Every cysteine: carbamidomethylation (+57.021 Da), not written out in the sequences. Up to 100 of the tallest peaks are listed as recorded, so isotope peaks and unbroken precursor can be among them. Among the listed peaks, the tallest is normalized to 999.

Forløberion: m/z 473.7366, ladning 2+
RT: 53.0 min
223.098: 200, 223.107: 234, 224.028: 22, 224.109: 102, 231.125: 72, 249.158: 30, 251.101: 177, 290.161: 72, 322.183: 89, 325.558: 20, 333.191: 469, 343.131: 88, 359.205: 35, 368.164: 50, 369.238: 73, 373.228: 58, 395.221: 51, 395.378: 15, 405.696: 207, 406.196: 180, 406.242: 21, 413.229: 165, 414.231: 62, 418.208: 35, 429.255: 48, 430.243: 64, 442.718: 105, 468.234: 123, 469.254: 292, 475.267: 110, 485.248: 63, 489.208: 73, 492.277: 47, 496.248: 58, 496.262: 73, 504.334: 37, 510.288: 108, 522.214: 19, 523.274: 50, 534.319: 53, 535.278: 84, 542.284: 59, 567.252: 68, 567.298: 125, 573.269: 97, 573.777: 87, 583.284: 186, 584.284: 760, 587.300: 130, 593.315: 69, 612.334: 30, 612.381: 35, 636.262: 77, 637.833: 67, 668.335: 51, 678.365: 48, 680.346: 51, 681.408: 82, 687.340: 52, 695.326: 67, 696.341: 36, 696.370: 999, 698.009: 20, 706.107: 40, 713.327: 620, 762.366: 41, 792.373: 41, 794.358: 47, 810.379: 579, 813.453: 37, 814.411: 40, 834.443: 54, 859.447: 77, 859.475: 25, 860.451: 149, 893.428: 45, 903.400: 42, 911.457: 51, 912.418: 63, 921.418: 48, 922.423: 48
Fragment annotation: 333.191 y2 +WK | 496.262 y3 +Y | 583.284 y4 +S | 696.370 y5 +L | 859.447 y6 +Y | 251.101 b2 +SY | 678.365 y5-H2O | 223.107 a2
Matches:
  SYLSYWK	98%
Matched intensity: 25% | Cleavages seen: 5 of 6 | Stretches of unproven order: W6-K7
Probable co-eluting peptide: FKHPTPEDFFR (3+, m/z 474.24): 413.229 b3 | 469.254 y3 | 584.284 y4 | 713.327 y5 | 810.379 y6

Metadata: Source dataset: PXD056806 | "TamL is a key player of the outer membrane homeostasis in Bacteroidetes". organism=Flavobacterium johnsoniae. The sample: medium: CYE medium. Protein digestion was performed with trypsin. Note that the instrument was timsTOF Pro.